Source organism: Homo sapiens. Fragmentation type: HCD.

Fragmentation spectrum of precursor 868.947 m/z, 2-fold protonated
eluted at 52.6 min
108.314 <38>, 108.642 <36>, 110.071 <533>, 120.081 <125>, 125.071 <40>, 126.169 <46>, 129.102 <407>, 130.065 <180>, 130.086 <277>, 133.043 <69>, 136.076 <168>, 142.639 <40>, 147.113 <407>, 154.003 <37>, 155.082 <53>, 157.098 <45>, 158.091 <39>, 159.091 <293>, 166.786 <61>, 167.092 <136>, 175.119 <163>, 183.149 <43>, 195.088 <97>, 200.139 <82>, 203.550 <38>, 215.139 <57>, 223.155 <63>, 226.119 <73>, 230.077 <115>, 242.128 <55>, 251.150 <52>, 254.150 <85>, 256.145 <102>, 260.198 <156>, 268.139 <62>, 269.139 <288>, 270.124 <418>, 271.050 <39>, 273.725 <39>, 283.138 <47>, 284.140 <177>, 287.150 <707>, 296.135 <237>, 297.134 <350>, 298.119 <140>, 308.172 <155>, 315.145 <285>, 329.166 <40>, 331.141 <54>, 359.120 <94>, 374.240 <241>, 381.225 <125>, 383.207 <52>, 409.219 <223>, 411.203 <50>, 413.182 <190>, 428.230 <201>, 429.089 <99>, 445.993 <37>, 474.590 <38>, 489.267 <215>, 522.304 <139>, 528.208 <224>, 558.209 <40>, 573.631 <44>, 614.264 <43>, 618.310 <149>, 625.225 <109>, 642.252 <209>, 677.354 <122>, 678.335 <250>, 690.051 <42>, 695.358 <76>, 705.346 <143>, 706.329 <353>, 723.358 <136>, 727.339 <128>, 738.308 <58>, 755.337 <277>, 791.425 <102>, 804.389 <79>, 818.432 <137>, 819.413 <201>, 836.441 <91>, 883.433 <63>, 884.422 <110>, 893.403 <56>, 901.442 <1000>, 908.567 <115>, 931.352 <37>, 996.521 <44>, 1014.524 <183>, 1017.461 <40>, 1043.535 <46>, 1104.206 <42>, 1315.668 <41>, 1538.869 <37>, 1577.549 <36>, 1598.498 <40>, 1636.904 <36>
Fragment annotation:
ion	m/z
immonium H	110.07
y1-H2O+	129.10
y1-NH3+	130.09
y1+	147.11
immonium W	159.09
int(GH-CO)	167.09
int(GH)	195.09
int(LT)	215.14
int(HL-CO)	223.16
int(DN)	230.08
int(HL)	251.15
int(PW-CO)	256.15
y2+	260.20
int(PW)	284.14
a2+	287.15
int(TGH)	296.14
b2-H2O+	297.13
b2-NH3+	298.12
int(GHL)	308.17
b2+	315.15
int(EDN)	359.12
y3+	374.24
int(LTGH)	409.22
b3-NH3+	411.20
int(PWE)	413.18
b3+	428.23
y4+	489.27
int(PWED)	528.21
y5+	618.31
int(PWEDN)	642.25
a6+	695.36
b6-H2O+	705.35
b6-NH3+	706.33
b6+	723.36
int(PWEDNL)	755.34
y6+	804.39
b7-H2O+	818.43
b7-NH3+	819.41
b7+	836.44
y7-H2O+	883.43
y7-NH3+	884.42
y7+	901.44
y8-H2O+	996.52
y8+	1014.52
Proposed sequence: QWLTGHLPWEDNLK 0.99
Modified residues: none
Calculated monoisotopic mass: 1735.8682 Da
Order not shown by the fragments: Q1-W2, T4-H6